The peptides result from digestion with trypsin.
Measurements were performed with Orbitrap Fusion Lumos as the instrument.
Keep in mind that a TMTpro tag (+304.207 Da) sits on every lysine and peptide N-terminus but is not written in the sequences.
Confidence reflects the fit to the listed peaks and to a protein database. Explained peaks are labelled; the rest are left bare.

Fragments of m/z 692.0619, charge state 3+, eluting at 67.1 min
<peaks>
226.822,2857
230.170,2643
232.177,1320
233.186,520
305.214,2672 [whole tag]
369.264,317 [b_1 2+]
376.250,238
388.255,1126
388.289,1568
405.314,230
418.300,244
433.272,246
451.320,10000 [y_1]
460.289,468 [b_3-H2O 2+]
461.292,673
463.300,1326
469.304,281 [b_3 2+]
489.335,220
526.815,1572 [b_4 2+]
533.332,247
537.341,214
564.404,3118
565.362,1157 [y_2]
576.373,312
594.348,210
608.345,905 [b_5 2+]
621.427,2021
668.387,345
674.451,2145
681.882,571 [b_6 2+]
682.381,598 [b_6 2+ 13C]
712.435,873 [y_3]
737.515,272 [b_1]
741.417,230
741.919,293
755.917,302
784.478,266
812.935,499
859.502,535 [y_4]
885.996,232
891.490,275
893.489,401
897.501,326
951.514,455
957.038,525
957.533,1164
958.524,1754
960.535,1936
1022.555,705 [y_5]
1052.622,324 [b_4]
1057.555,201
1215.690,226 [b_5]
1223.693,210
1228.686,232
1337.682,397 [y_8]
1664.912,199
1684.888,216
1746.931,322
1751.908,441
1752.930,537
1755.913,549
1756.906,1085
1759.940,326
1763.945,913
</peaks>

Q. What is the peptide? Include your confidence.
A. KAEDYFFNK
How sure: 99%
Alternative assignments: nothing close

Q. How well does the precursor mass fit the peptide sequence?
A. -3.8 ppm, based on a calculated m/z of 692.0645.